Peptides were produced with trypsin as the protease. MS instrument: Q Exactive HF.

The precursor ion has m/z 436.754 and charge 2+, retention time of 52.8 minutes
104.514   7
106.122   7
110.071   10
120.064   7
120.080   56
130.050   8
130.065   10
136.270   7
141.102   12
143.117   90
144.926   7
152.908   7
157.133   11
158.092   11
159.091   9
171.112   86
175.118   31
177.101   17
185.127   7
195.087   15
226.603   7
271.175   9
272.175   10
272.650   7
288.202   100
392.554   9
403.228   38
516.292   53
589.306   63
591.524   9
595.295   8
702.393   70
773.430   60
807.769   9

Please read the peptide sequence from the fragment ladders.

At charge 2+, a precursor m/z of 436.754 gives a neutral mass of 871.493 Da.

y series, read from the C-terminus, starting from water plus a proton (19.018):
y1 175.118: +156.100 = R
y2 288.202: +113.084 = L/I
y3 403.228: +115.026 = D
y4 589.306: +186.078 = W
y5 702.393: +113.087 = L/I
y6 773.430: +71.037 = A
From the last y ion to the intact peptide (MH+): 99.07 = V

For the matched peptide, VALWDLR, the calculated mass is 871.492 Da. Telling L from I takes more than these masses.

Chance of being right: 0.99
Fragment annotation:
y2: 288.20
a2: 143.12
b2: 171.11
y5: 702.39
y4: 589.31
y6: 773.43
y3: 403.23
y1: 175.12
internal AL-CO: 157.13
y1-NH3: 158.09
imm W: 159.09
y2-NH3: 271.18
internal AL: 185.13